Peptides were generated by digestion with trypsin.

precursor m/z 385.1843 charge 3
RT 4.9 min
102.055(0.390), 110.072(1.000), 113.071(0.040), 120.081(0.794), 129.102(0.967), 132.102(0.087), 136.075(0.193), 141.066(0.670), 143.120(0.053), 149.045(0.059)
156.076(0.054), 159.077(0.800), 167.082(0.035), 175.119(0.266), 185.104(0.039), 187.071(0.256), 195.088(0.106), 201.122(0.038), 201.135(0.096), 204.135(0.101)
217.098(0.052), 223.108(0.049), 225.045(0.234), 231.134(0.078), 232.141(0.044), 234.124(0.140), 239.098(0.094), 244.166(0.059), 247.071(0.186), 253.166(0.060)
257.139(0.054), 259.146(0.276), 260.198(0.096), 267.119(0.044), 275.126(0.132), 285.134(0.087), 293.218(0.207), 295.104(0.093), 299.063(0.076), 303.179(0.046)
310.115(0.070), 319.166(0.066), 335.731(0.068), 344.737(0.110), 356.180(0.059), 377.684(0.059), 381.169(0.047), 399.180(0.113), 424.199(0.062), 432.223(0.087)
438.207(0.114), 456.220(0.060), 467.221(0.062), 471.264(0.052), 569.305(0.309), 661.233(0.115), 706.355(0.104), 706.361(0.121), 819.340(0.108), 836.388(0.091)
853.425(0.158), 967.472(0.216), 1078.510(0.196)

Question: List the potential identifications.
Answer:
1. GENFHHGDKL (prob. 0.99)

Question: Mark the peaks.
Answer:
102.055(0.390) imm(E), 110.072(1.000) imm(H), 113.071(0.040) ?, 120.081(0.794) imm(F), 129.102(0.967) ?, 132.102(0.087) y1, 136.075(0.193) ?, 141.066(0.670) ?, 143.120(0.053) ?, 149.045(0.059) ?
156.076(0.054) ?, 159.077(0.800) a2, 167.082(0.035) ?, 175.119(0.266) ?, 185.104(0.039) ?, 187.071(0.256) b2, 195.088(0.106) ?, 201.122(0.038) ?, 201.135(0.096) ?, 204.135(0.101) ?
217.098(0.052) ?, 223.108(0.049) ?, 225.045(0.234) ?, 231.134(0.078) ?, 232.141(0.044) ?, 234.124(0.140) ?, 239.098(0.094) ?, 244.166(0.059) ?, 247.071(0.186) ?, 253.166(0.060) ?
257.139(0.054) ?, 259.146(0.276) ?, 260.198(0.096) y2, 267.119(0.044) ?, 275.126(0.132) ?, 285.134(0.087) ?, 293.218(0.207) ?, 295.104(0.093) ?, 299.063(0.076) ?, 303.179(0.046) ?
310.115(0.070) internal HGD, 319.166(0.066) ?, 335.731(0.068) ?, 344.737(0.110) ?, 356.180(0.059) ?, 377.684(0.059) ?, 381.169(0.047) ?, 399.180(0.113) internal NFH, 424.199(0.062) ?, 432.223(0.087) ?
438.207(0.114) internal HGDK, 456.220(0.060) ?, 467.221(0.062) ?, 471.264(0.052) ?, 569.305(0.309) y5, 661.233(0.115) ?, 706.355(0.104) ?, 706.361(0.121) y6, 819.340(0.108) ?, 836.388(0.091) ?
853.425(0.158) y7, 967.472(0.216) y8, 1078.510(0.196) y9-H2O